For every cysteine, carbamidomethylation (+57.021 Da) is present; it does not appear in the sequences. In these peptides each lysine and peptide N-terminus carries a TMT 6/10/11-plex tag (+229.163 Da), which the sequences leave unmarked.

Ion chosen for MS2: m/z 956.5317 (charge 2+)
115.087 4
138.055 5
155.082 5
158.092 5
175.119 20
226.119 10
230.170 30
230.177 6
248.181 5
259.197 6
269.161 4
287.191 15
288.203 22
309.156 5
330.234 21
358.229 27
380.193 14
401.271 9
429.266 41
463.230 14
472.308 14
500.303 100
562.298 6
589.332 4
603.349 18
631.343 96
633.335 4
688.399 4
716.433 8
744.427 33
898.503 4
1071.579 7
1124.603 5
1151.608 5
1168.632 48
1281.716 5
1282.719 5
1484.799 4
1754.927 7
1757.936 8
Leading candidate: GAAAMIPGPQTVATEIR - 99%
Modified residues: only the fixed ones | Share of listed intensity explained: 88% | Backbone bonds with an ion: 12 of 16 | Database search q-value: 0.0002 | Protein match: Band 4.1-like protein 1 (EPB41L1, Q9H4G0) | Position in protein: 765-781 | Organism: Homo sapiens | Order taken from the database: P9-T11, A13-E15
Peak assignments: internal-PG = 155.082 | y1-NH3 = 158.092 | y1 = 175.119 | internal-PQ = 226.119 | cleaved tag = 230.170 | a1 = 259.197 | b1 = 287.191 | y2 = 288.203 | a2 = 330.234 | b2 = 358.229 | internal-PGPQ = 380.193 | a3 = 401.271 | b3 = 429.266 | a4 = 472.308 | b4 = 500.303 | y5 = 589.332 | a5 = 603.349 | b5 = 631.343 | y6 = 688.399 | a6 = 716.433 | b6 = 744.427 | b8 = 898.503 | y10 = 1071.579 | y11-NH3 = 1151.608 | y11 = 1168.632 | y12 = 1281.716 | y12 isotope = 1282.719

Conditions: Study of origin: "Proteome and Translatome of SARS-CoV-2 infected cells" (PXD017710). organism=Homo sapiens. Sample conditions: run type: fraction series; material: cells; fraction: 5. Protease for the digest: trypsin. The spectra come from Q Exactive HF, and fragmentation was by HCD.